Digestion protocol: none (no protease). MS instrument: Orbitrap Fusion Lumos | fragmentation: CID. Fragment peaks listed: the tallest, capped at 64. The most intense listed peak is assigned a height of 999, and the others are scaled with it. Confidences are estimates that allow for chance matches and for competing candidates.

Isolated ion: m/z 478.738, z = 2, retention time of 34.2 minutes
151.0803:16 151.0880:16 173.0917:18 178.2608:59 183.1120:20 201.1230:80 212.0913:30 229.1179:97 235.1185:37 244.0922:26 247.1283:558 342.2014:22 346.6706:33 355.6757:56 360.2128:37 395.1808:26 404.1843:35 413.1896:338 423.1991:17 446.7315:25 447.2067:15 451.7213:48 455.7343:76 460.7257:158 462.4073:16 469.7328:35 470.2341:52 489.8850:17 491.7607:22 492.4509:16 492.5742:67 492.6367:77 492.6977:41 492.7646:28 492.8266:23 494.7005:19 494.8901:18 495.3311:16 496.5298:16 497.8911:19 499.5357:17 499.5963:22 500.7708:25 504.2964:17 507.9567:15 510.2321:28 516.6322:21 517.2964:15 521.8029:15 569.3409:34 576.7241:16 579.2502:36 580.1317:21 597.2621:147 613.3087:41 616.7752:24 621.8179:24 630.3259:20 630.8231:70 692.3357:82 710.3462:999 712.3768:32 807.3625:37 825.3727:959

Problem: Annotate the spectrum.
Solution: 247.1283 is y_2 +DL, 360.2128 is y_3 +I, 235.1185 is b_2 +HP, 423.1991 is b_4 +TS, 510.2321 is b_5 +S, 597.2621 is b_6 +S, 710.3462 is b_7 +I, 355.6757 is b_7++, 825.3727 is b_8 +D, 413.1896 is b_8++, 229.1179 is y_2-H2O, 342.2014 is y_3-H2O, 579.2502 is b_6-H2O, 692.3357 is b_7-H2O, 346.6706 is b_7-H2O++, 807.3625 is b_8-H2O, 404.1843 is b_8-H2O++, 469.7328 is prec-H2O++, 183.1120 is internal-SI-H2O, 201.1230 is internal-SI

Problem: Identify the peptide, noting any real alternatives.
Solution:
* HPTSSSIDL (confident)

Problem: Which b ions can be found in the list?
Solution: b2, b4, b5, b6, b7 and b8.

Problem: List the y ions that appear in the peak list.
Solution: y2 and y3.

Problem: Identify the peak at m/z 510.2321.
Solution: It is b_5 at m/z 510.2321: the first 5 residues (HPTSS), charge 1+.

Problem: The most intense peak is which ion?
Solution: The ion observed at m/z 710.3462 is b_7. It represents the first 7 residues (HPTSSSI), charge 1+.